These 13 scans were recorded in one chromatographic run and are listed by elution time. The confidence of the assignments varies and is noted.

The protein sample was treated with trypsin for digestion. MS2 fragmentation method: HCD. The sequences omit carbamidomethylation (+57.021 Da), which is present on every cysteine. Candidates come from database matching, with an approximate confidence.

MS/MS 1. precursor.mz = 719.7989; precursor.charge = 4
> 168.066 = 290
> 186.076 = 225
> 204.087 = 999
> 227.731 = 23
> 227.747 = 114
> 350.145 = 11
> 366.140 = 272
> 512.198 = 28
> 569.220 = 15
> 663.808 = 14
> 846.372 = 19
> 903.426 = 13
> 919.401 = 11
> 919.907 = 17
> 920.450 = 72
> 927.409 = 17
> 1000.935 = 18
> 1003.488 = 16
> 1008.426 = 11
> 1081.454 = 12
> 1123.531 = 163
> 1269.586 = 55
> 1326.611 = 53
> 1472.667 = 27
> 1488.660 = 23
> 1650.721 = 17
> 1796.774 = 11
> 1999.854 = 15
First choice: no reliable match

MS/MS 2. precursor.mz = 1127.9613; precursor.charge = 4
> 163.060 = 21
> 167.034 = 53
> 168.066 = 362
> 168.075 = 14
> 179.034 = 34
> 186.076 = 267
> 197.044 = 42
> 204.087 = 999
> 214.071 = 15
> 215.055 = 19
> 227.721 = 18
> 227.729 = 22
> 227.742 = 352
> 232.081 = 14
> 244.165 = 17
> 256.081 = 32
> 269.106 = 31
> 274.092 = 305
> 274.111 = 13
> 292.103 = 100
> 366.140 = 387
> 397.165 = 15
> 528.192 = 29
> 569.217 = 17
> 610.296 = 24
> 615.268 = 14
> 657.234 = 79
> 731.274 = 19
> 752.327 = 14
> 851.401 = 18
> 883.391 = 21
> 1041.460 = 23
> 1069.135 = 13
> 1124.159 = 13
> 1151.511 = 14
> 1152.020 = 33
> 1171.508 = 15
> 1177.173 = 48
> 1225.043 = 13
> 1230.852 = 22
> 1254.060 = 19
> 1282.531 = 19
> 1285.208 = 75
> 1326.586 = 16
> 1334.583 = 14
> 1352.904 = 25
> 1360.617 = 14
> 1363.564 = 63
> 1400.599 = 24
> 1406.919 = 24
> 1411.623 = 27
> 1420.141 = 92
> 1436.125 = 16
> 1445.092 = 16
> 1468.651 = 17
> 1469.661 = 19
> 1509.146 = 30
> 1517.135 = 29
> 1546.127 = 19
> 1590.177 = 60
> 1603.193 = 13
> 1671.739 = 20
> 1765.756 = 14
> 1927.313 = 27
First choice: none found

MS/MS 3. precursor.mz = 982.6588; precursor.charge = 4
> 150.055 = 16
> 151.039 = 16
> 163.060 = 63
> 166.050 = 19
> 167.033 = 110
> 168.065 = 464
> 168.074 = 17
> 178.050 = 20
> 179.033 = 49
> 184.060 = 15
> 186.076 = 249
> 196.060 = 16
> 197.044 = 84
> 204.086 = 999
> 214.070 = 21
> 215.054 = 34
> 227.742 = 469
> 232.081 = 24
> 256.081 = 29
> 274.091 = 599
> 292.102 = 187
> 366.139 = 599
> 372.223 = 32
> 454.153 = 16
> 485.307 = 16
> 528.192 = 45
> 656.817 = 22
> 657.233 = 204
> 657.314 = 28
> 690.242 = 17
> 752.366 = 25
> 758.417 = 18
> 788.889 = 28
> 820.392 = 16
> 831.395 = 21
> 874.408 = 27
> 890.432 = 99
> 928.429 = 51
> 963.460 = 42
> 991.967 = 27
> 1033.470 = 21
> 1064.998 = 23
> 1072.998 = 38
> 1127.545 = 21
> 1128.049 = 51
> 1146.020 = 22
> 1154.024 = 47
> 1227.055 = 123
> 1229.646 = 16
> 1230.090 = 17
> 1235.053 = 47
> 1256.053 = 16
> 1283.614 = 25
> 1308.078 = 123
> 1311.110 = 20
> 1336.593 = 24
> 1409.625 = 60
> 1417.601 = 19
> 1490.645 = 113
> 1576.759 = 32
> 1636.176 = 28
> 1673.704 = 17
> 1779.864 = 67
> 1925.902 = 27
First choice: KN[+2350.8304]STLCDLCIGPAK
Estimated probability: 0.90
Peak assignments: y4 372.22; y5 +I 485.31; y7 +LC 758.42; y9 +CD 1033.47; ox HexNAc-2H2O 168.07; ox HexNAc-H2O 186.08; ox HexNAc 204.09; ox NeuAc-H2O 274.09; ox NeuAc 292.10; ox HexHexNAc 366.14; ox Hex2HexNAc 528.19; ox HexHexNAcNeuAc 657.23; Y0++ 788.89; Y1++ 890.43; Y1+Fuc++ 963.46; Y2++ 991.97; Y2+Fuc++ 1065.00; Y3++ 1073.00; Y4++ 1154.02; Y5++ 1235.05; Y0 1576.76; Y1 1779.86; Y1+Fuc 1925.90

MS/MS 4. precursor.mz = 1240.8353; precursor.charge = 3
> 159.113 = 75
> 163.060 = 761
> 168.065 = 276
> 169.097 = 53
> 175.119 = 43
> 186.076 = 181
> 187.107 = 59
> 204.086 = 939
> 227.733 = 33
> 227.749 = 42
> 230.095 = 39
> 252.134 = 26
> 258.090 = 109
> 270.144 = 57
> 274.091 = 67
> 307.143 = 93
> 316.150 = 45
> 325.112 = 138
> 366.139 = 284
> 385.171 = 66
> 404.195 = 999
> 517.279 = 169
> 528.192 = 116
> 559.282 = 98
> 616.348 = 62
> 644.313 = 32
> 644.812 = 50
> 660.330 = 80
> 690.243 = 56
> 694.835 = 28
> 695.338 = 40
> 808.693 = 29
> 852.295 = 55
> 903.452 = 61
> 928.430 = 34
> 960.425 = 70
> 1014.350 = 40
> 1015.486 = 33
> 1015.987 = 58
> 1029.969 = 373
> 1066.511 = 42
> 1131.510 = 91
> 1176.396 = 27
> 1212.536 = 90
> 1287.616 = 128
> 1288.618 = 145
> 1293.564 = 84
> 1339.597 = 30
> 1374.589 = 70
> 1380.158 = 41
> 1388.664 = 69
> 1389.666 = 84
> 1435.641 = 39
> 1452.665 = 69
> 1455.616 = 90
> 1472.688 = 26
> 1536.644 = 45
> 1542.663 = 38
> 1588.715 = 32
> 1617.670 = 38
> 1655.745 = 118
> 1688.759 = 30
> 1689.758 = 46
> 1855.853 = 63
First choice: SVEFTSCNDTVVIPCK plus an N-glycan near 1865 Da; its composition is open
Estimated probability: 0.90
Peak assignments: y2 +CK 307.14; y3 +P 404.20; y4 +I 517.28; y5 +V 616.35; b2 +SV 187.11; b3 +E 316.15; b13 1452.67; b2-H2O 169.10; b13-NH3 1435.64; a2 159.11; ox HexNAc-2H2O 168.07; ox HexNAc-H2O 186.08; ox HexNAc 204.09; ox HexHexNAc 366.14; ox Hex2HexNAc 528.19; Y3+++ 808.69; Y0++ 928.43; Y1++ 1029.97; Y2++ 1131.51; Y3++ 1212.54; Y4++ 1293.56; Y5++ 1374.59; Y0 1855.85; internal-PC-CO 230.10; internal-PC 258.09

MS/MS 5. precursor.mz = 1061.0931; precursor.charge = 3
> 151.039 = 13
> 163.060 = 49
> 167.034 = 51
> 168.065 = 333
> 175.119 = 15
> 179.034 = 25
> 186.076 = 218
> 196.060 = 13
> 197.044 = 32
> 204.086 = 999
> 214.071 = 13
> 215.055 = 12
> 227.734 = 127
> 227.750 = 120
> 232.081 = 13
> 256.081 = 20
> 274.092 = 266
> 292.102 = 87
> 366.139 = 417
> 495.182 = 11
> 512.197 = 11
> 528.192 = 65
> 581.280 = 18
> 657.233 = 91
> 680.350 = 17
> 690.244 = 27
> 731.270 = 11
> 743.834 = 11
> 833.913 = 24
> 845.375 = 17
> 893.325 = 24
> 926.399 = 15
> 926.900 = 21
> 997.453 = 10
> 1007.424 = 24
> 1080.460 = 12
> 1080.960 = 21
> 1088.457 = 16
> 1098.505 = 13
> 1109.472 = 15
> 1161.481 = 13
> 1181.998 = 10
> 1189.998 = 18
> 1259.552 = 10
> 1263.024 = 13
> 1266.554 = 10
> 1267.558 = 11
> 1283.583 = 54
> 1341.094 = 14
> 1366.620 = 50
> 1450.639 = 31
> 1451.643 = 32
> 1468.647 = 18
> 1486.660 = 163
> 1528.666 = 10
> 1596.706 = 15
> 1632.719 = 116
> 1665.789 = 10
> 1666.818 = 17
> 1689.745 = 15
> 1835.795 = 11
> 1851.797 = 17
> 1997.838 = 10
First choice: N[+1897.6821]ATGMEVGWYR
Estimated probability: 0.90
Peak assignments: y1 +R 175.12; y4 +GWY 581.28; y5 +V 680.35; y8 +GME 997.45; y9 +T 1098.51; b10 1109.47; ox HexNAc-2H2O 168.07; ox HexNAc-H2O 186.08; ox HexNAc 204.09; ox NeuAc-H2O 274.09; ox NeuAc 292.10; ox HexHexNAc 366.14; ox HexHexNAcFuc 512.20; ox Hex2HexNAc 528.19; ox HexHexNAcNeuAc 657.23; Y1++ 743.83; Y2++ 845.38; Y3++ 926.40; Y4++ 1007.42; Y5++ 1088.46; Y0 1283.58; Y1 1486.66; Y1+Fuc 1632.72; Y2 1689.75; Y2+Fuc 1835.80; Y3 1851.80; Y3++ M+1 926.90

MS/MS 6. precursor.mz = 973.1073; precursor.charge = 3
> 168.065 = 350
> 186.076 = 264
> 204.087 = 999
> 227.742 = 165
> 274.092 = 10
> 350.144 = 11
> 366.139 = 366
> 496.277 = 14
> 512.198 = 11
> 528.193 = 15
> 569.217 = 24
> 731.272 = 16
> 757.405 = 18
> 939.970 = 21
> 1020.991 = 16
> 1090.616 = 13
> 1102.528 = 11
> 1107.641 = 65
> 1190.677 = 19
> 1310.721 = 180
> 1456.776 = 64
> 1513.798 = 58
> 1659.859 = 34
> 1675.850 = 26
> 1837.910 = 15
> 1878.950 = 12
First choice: unidentified

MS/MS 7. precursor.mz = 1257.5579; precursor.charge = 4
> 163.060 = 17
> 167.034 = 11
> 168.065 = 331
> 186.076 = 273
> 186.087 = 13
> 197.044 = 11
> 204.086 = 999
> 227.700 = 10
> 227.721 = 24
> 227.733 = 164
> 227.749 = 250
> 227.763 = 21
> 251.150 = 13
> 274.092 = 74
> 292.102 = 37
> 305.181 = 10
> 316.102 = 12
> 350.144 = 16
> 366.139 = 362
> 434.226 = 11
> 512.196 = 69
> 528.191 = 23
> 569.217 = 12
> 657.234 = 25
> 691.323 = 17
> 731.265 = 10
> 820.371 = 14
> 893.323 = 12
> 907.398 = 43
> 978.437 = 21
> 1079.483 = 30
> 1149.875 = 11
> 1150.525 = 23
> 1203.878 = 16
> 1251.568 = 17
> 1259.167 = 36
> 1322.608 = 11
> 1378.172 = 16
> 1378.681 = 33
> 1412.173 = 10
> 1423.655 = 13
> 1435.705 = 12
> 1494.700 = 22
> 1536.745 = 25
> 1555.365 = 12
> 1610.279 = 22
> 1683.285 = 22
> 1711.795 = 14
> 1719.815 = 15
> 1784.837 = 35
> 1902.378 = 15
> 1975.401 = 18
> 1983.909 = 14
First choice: unassigned

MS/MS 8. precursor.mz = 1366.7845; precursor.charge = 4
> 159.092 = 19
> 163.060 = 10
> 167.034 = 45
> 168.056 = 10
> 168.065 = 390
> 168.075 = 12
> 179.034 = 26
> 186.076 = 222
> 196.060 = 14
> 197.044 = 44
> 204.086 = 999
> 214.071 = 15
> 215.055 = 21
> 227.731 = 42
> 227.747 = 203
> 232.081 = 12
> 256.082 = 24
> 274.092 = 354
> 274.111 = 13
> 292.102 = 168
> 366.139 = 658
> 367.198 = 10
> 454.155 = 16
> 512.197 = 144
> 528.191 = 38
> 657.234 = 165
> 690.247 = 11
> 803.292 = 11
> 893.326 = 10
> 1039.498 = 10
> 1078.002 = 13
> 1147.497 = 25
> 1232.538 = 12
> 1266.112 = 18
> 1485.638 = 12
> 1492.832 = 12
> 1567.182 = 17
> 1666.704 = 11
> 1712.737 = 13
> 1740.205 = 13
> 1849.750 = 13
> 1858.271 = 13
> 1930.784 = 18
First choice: no peptide assigned

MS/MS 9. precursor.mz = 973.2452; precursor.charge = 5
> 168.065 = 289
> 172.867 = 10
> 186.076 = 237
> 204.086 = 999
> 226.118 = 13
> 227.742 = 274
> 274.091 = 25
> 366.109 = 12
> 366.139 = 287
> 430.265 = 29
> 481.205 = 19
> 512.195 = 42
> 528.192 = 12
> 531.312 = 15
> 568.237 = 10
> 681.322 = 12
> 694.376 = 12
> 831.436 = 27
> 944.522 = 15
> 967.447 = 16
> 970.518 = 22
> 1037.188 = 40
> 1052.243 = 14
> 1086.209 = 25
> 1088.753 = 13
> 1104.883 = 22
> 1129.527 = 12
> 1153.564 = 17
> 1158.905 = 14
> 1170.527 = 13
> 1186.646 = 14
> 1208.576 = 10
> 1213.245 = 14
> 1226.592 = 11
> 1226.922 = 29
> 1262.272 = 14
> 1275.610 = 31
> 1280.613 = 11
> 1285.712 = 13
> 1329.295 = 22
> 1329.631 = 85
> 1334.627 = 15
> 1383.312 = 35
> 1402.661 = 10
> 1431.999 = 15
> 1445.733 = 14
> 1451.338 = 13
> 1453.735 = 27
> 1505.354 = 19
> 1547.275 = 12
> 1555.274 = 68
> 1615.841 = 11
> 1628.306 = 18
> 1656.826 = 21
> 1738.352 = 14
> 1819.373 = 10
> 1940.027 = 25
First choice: VDHESLNATPQVAMQVLEIHYTPSVK carrying about 1956 Da of N-glycan of unsettled composition
Estimated probability: 0.90
Peak assignments: y4 430.27; y5 +T 531.31; y6 +Y 694.38; y7 +H 831.44; y8 +I 944.52; y10 +LE 1186.65; y11 +V 1285.71; y14 +AMQ 1615.84; y17 +PQV 1940.03; y17++ 970.52; b4 481.21; b5 +S 568.24; b6 +L 681.32; b9 +NAT 967.45; ox HexNAc-2H2O 168.07; ox HexNAc-H2O 186.08; ox HexNAc 204.09; ox HexHexNAc 366.14; ox HexHexNAcFuc 512.20; ox Hex2HexNAc 528.19; Y1+++ 1037.19; Y2+++ 1104.88; Y2+Fuc+++ 1153.56; Y3+++ 1158.91; Y0++ 1453.74; Y1++ 1555.27; Y1+Fuc++ 1628.31; Y2++ 1656.83; internal-PQ 226.12

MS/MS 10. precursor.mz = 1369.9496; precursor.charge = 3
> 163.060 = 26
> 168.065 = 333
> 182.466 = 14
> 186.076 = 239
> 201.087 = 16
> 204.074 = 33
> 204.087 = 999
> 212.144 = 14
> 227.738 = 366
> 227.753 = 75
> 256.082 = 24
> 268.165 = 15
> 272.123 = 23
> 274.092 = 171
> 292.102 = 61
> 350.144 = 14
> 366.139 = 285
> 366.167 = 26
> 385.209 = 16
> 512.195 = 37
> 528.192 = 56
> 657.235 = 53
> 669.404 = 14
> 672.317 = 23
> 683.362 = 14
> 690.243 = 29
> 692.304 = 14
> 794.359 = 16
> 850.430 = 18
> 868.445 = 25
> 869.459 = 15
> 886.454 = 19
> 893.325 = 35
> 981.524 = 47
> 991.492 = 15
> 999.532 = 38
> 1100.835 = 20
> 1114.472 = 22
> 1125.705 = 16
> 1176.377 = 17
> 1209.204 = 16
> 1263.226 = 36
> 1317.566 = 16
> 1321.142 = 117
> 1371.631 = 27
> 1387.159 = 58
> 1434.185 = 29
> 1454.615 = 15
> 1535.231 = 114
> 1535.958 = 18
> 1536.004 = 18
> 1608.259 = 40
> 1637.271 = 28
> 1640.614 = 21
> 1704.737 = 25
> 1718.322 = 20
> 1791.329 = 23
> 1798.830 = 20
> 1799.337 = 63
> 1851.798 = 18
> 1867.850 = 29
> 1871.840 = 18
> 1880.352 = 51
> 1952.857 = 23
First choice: AEALGETLTLPGLVSADNGTYTCEAANK carrying about 1241 Da of N-glycan of unsettled composition
Estimated probability: 0.90
Peak assignments: y6 692.30; y10 1114.47; y18 1867.85; b2 +AE 201.09; b3 +A 272.12; b4 +L 385.21; b7 +GET 672.32; b9 +LT 886.45; b10 +L 999.53; b9-H2O 868.45; b10-H2O 981.52; ox HexNAc-2H2O 168.07; ox HexNAc-H2O 186.08; ox HexNAc 204.09; ox HexHexNAc 366.14; ox HexHexNAcFuc 512.20; ox Hex2HexNAc 528.19; Y1++ 1535.23; Y1+Fuc++ 1608.26; Y4++ 1798.83; internal-LPG 268.17; internal-TYT 366.17; Y4++ M+1 1799.34

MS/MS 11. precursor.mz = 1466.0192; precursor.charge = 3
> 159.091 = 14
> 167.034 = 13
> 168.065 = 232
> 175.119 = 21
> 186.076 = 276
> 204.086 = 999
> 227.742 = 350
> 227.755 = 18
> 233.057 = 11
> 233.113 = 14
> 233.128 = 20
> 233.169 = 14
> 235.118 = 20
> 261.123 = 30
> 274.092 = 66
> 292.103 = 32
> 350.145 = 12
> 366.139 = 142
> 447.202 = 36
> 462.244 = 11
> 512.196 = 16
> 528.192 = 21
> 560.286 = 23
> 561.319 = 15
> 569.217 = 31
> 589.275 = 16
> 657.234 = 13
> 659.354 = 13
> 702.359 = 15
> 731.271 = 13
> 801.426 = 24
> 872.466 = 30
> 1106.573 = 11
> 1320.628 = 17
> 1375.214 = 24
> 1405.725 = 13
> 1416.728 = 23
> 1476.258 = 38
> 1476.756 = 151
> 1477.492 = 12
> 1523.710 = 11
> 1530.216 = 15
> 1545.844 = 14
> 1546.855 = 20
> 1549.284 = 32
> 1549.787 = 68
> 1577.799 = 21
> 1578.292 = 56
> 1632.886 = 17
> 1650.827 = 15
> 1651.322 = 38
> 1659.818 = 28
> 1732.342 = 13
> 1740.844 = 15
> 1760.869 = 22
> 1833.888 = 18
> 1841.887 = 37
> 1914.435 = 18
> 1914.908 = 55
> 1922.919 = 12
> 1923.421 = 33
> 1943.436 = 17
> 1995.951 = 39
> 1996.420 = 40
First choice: AAPYWIVAPHNLVLSPGENGTLICR with an N-glycan of about 1648 Da, composition not settled
Estimated probability: 0.90
Peak assignments: y1 +R 175.12; y4 +LIC 561.32; b5 589.28; b6 +I 702.36; b7 +V 801.43; b8 +A 872.47; b10 +PH 1106.57; b14 1545.84; b15 +S 1632.89; ox HexNAc-2H2O 168.07; ox HexNAc-H2O 186.08; ox HexNAc 204.09; ox HexHexNAc 366.14; ox HexHexNAcFuc 512.20; ox Hex2HexNAc 528.19; Y1++ 1476.26; Y1+Fuc++ 1549.28; Y2++ 1577.80; Y2+Fuc++ 1650.83; internal-PY-CO 233.13; internal-PH 235.12; internal-PY 261.12; internal-PYW 447.20; internal-PHNL 462.24; internal-PYWI 560.29; internal-PYWIV 659.35; W immonium 159.09; b14 M+1 1546.86; Y1+Fuc++ M+1 1549.79; Y2++ M+1 1578.29; Y2+Fuc++ M+1 1651.32

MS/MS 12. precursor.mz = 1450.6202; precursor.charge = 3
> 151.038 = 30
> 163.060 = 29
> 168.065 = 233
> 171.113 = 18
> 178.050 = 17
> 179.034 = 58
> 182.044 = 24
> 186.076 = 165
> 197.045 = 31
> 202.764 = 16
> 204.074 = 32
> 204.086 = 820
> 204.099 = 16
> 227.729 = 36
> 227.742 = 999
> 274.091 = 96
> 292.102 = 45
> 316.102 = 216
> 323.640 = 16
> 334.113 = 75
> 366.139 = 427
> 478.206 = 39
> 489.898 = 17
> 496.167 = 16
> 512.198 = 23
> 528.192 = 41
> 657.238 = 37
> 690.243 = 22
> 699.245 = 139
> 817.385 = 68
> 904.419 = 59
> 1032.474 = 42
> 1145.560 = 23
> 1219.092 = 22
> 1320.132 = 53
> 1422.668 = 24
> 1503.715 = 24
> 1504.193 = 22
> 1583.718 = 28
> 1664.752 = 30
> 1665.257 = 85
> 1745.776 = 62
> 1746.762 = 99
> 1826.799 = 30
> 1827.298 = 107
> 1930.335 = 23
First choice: SLGEVNFTATAEALQSPELCGNK carrying about 1914 Da of N-glycan of unsettled composition
Estimated probability: 0.90
Peak assignments: y4 478.21; y7 +PEL 817.39; y8 +S 904.42; y9 +Q 1032.47; y10 +L 1145.56; ox HexNAc-2H2O 168.07; ox HexNAc-H2O 186.08; ox HexNAc 204.09; ox NeuAc-H2O 274.09; ox NeuAc 292.10; ox HexHexNAc 366.14; ox Hex2HexNAc 528.19; ox HexHexNAcNeuAc 657.24; Y1++ 1320.13; Y4++ 1583.72; Y5++ 1664.75; internal-LG 171.11; Y5++ M+1 1665.26

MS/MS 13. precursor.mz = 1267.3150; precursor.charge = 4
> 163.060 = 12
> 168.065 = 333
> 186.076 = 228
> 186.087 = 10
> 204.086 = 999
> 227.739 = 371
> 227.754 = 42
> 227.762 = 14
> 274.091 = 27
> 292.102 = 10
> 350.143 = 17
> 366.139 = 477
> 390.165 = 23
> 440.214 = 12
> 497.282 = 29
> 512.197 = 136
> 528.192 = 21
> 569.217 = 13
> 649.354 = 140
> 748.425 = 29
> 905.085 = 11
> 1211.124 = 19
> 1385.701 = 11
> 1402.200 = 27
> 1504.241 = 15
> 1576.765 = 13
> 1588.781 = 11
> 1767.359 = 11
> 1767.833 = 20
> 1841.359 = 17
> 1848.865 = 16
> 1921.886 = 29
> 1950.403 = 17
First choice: unknown